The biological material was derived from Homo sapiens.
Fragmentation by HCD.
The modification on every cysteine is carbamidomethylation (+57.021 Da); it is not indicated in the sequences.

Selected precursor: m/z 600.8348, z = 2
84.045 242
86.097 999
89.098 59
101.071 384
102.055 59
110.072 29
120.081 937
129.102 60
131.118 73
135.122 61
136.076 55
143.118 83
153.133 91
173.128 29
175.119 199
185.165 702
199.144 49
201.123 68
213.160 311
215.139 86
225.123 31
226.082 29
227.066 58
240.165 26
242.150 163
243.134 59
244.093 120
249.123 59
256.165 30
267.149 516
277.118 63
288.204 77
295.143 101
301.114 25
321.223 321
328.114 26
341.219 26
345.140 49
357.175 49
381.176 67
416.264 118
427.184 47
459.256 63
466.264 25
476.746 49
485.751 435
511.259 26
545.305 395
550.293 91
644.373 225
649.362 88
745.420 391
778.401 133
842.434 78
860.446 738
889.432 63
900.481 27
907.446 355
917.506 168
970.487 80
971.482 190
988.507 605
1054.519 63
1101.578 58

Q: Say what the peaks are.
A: immonium E-18 at 84.045, immonium L/I at 86.097, immonium Q at 101.071, immonium E at 102.055, internal TV-28 at 173.128, y1 at 175.119, a2 at 185.165, internal TV at 201.123, b2 at 213.160, internal LQ at 242.150, internal QD at 244.093, y2 at 288.204, b3 at 341.219, internal QDT at 345.140, internal LQD at 357.175, y3 at 416.264, y8-18(2+) at 485.751, y4 at 545.305, y5 at 644.373, y6 at 745.420, y7-18 at 842.434, y7 at 860.446, y8-18 at 970.487, y8-17 at 971.482, y8 at 988.507

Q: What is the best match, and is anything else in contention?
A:
1. VLQDTVEQLR [very high, 99%]

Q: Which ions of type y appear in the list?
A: y1, y2, y3, y4, y5, y6, y7 and y8.

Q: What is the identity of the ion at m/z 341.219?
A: Peak at m/z 341.219, assigned b3: the first 3 residues (VLQ), charge 1+.

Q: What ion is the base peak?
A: The signal at m/z 86.097 corresponds to immonium L/I, namely the immonium ion of leucine or isoleucine.

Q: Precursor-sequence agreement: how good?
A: The calculated m/z equals 600.8328; accordingly, the error equals +3.4 ppm.